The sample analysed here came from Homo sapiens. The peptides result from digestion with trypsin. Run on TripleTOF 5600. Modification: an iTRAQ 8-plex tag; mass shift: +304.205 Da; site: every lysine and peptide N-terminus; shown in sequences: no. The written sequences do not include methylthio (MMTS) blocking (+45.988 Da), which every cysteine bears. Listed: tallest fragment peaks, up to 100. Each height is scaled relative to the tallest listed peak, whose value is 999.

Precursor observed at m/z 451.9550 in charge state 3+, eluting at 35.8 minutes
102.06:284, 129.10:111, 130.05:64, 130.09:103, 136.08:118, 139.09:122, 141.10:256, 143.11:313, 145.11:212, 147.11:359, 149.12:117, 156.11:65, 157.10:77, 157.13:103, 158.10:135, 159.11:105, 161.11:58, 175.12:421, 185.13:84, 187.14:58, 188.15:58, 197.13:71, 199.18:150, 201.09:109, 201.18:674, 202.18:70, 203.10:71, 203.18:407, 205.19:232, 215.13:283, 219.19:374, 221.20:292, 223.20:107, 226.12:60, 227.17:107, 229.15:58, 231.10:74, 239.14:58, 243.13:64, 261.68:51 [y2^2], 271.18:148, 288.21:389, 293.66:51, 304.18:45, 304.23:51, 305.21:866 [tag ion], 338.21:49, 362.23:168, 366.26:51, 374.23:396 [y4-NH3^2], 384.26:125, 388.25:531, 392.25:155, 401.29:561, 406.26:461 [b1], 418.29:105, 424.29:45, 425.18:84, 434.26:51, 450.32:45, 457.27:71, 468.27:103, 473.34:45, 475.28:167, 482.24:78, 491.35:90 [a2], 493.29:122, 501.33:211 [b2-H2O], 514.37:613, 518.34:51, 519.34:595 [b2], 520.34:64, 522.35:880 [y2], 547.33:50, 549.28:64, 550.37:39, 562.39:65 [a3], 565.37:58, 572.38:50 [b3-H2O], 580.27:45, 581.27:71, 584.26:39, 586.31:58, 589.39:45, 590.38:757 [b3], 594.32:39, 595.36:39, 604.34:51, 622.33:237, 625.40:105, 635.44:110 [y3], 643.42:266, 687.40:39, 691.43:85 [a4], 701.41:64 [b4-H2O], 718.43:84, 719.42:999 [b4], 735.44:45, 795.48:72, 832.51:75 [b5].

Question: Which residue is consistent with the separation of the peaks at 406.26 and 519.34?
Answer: The separation is 113.08, consistent with leucine or isoleucine (L/I) at residue mass 113.08.

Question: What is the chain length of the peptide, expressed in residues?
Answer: 7 residues long.

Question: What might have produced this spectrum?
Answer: TLAEIAK
How sure: highly likely, 85%

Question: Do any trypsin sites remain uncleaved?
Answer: Count: 0.

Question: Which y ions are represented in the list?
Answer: y2 and y3.